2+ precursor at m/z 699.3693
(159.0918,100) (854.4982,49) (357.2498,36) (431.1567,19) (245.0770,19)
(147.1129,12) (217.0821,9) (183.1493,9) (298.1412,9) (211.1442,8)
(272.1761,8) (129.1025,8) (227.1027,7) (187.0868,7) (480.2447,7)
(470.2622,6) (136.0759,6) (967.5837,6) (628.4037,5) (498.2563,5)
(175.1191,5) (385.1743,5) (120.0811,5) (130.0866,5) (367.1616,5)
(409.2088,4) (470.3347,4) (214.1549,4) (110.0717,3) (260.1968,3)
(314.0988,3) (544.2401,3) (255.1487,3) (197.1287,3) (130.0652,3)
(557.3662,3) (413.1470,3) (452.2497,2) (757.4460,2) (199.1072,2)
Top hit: DEWLPEASLPIK 99%
Mods: none
Chemical formula: C65H100N14O20
Monoisotopic mass: 1396.7238 Da
Explained intensity: 82%
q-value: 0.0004
Residues the ladder does not order: D1-E2
Peak assignments: [(129.1025, "y1-18"), (130.0866, "y1-17"), (147.1129, "y1"), (159.0918, "Imm-W"), (183.1493, "int. LP-28"), (199.1072, "int. PE-28"), (211.1442, "int. LP"), (217.0821, "a2"), (227.1027, "int. PE"), (245.0770, "b2"), (260.1968, "y2"), (298.1412, "int. PEA"), (357.2498, "y3"), (385.1743, "int. PEAS"), (413.1470, "b3-18"), (431.1567, "b3"), (470.3347, "y4"), (498.2563, "int. PEASL"), (544.2401, "b4"), (557.3662, "y5"), (628.4037, "y6"), (757.4460, "y7"), (854.4982, "y8"), (967.5837, "y9")]

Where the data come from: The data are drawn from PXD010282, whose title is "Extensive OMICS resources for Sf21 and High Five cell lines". The study covers Spodoptera frugiperda and Trichoplusia ni. Experimental condition: strain: Sf21; material: cells; extract: tryptic peptides, high pH reversed-phase prefractionated; method: MaxQuant Andromeda peak list, HCD FTMS. The protease here was trypsin. Processing: isotope clusters collapsed and converted to charge 1; other peaks left as measured.